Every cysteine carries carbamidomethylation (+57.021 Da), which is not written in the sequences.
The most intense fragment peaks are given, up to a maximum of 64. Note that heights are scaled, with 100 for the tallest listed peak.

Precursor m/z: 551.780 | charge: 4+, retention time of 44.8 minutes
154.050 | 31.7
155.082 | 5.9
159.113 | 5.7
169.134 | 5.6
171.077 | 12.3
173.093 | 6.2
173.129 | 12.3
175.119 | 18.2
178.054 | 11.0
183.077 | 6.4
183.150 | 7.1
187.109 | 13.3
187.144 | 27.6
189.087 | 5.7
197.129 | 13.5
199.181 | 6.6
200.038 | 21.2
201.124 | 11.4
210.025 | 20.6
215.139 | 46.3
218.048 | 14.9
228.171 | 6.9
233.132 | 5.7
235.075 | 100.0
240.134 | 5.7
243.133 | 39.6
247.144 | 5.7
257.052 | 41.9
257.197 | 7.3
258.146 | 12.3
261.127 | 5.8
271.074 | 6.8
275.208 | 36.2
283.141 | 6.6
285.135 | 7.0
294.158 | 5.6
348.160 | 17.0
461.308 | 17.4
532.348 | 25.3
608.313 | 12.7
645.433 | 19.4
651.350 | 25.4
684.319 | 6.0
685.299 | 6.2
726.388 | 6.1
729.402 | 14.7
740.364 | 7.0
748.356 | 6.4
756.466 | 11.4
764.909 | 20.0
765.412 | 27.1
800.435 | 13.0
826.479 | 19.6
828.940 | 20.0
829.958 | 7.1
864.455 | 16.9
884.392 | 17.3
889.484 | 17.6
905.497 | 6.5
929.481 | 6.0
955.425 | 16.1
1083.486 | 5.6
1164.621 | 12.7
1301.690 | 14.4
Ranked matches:
* SM[+15.9949]IEAGAAGVHFEDQLASVKK, probability 0.99
Modifications: oxidation on M2
Molecular formula: C95H154N26O32S
Bonds covered: 13 of 20
Stretches of unproven order: S1-M2, G9-V10, F12-Q15, S18-V19
Fragment matches: 171.077 is b(2)-CH4SO+, 235.075 is b(2)+, 240.134 is internal-ASV-H2O, 257.197 is y(2)-H2O+, 258.146 is internal-ASV, 275.208 is y(2)+, 294.158 is internal-GVH, 348.160 is b(3)+, 461.308 is y(4)+, 532.348 is y(5)+, 645.433 is y(6)+, 651.350 is y(11)++, 729.402 is y(13)++, 740.364 is b(9)-CH4SO+, 756.466 is y(7)-NH3+, 764.909 is y(14)++, 765.412 is y(14)++ 13C, 800.435 is y(15)++, 828.940 is y(16)++, 864.455 is y(17)++, 1164.621 is y(10)+, 1301.690 is y(11)+

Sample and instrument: Proteins were proteolysed with trypsin. Fragmentation was carried out by HCD, with Q Exactive HF as the instrument.